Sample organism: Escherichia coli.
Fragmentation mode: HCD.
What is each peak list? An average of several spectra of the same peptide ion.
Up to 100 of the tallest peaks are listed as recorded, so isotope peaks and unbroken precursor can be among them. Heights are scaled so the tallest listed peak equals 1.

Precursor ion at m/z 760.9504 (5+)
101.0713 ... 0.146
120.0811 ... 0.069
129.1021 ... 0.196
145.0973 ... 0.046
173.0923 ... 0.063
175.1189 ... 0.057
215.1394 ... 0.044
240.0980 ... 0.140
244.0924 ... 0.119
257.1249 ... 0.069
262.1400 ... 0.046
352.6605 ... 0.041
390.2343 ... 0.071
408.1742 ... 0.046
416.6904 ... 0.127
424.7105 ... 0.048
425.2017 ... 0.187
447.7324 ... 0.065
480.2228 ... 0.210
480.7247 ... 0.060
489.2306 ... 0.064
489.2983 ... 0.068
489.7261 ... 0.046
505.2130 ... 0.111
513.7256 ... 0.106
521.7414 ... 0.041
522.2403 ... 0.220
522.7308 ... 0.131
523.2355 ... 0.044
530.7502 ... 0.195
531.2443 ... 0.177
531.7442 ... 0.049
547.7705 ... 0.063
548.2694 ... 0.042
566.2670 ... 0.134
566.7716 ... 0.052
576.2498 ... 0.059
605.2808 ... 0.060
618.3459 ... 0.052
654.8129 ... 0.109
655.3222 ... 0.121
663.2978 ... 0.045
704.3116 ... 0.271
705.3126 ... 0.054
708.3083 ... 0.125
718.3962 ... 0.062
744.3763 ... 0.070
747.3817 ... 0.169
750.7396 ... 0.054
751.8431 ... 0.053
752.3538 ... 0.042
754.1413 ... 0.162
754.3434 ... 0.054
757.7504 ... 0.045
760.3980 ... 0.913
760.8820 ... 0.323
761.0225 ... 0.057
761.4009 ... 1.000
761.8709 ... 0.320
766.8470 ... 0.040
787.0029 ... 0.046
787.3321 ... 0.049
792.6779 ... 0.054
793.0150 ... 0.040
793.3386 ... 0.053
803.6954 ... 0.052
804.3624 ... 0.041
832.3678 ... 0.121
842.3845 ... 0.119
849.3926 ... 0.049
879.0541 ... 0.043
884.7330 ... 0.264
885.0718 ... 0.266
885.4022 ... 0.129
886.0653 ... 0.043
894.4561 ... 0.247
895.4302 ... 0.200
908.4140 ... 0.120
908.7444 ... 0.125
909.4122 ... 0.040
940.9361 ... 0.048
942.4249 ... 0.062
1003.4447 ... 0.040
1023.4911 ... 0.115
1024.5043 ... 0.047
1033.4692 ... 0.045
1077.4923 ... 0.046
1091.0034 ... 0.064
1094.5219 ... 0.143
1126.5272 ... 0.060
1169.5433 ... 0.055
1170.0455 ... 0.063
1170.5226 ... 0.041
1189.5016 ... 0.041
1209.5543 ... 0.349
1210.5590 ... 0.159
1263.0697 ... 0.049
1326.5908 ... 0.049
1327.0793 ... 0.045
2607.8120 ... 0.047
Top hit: QQQHAQQQTAGADASANNAKDDDVVDAEFEEVKDK
Conf.: 99%
Intensity explained: 57% | Bonds covered: 20 of 34 | Order not fixed by the main ion series: Q3-H4, A5-Q7, G11-D13, S15-N17, N18-A19, K20-V24, D34-K35
Assignments: 262.1400 -> y(2)+ | 390.2343 -> y(3)+ | 489.2983 -> y(4)+ | 618.3459 -> y(5)+ | 747.3817 -> y(6)+ | 894.4561 -> y(7)+ | 447.7324 -> y(7)++ | 1023.4911 -> y(8)+ | 1094.5219 -> y(9)+ | 547.7705 -> y(9)++ | 1209.5543 -> y(10)+ | 605.2808 -> y(10)++ | 654.8129 -> y(11)++ | 940.9361 -> y(16)++ | 1033.4692 -> y(18)++ | 1169.5433 -> y(21)++ | 803.6954 -> y(22)+++ | 1326.5908 -> y(25)++ | 884.7330 -> y(25)+++ | 908.4140 -> y(26)+++ | 257.1249 -> b(2)+ | 522.2403 -> b(4)+ | 849.3926 -> b(7)+ | 425.2017 -> b(7)++ | 489.2306 -> b(8)++ | 129.1021 -> y(1)-H2O+ | 1077.4923 -> y(9)-NH3+ | 240.0980 -> b(2)-NH3+ | 505.2130 -> b(4)-NH3+ | 576.2498 -> b(5)-NH3+ | 704.3116 -> b(6)-NH3+ | 352.6605 -> b(6)-NH3++ | 832.3678 -> b(7)-NH3+ | 416.6904 -> b(7)-NH3++ | 480.2228 -> b(8)-H2O++ | 530.7502 -> b(9)-H2O++ | 531.2443 -> b(9)-NH3++ | 566.2670 -> b(10)-H2O++ | 1189.5016 -> b(11)-NH3+ | 766.8470 -> b(15)-H2O++ | 101.0713 -> a(1)+ | 145.0973 -> internal TA-CO | 173.0923 -> internal TA | 244.0924 -> internal GAD | 120.0811 -> Imm-F | 480.7247 -> b(8)-H2O++ isotope | 489.7261 -> b(8)++ isotope | 523.2355 -> b(4)+ isotope | 531.7442 -> b(9)-NH3++ isotope | 548.2694 -> y(9)++ isotope | 566.7716 -> b(10)-H2O++ isotope | 655.3222 -> y(11)++ isotope | 705.3126 -> b(6)-NH3+ isotope | 885.0718 -> y(25)+++ isotope | 885.4022 -> y(25)+++ 2nd isotope | 908.7444 -> y(26)+++ isotope | 1024.5043 -> y(8)+ isotope | 1170.0455 -> y(21)++ isotope | 1210.5590 -> y(10)+ isotope | 1327.0793 -> y(25)++ isotope